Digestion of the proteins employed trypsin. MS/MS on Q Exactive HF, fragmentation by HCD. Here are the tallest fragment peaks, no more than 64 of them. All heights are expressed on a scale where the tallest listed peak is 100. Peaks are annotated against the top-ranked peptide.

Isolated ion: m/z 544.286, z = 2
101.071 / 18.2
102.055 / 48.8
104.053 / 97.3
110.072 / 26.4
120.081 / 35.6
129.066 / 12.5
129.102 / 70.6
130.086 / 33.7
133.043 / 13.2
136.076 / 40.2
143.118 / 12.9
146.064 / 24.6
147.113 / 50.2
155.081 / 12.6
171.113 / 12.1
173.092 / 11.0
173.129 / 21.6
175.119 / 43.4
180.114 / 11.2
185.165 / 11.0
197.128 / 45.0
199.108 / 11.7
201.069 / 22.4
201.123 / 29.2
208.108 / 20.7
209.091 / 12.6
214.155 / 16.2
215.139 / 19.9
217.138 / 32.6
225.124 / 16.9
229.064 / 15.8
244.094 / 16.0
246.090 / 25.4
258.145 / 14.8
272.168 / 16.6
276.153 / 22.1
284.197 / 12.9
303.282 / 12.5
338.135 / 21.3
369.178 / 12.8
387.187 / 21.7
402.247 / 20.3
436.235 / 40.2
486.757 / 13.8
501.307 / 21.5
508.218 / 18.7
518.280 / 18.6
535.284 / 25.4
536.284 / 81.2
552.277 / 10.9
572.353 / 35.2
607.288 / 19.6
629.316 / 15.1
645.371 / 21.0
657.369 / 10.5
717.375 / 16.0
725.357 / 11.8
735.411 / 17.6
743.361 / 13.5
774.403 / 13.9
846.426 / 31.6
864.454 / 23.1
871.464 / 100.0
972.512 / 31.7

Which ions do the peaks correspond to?
101.071 (a1), 102.055 (imm E), 129.102 (y1-H2O), 130.086 (y1-NH3), 147.113 (y1), 214.155 (a2), 225.124 (b2-NH3), 258.145 (y2-H2O), 276.153 (y2), 387.187 (y3-H2O), 518.280 (y4), 535.284 (p-H2O++), 552.277 (b5-H2O), 629.316 (y5-NH3), 717.375 (y6), 846.426 (y7)

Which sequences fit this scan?
#1 QLEAQLEEK - firm, 99%

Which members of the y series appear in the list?
y1, y2, y4, y6 and y7.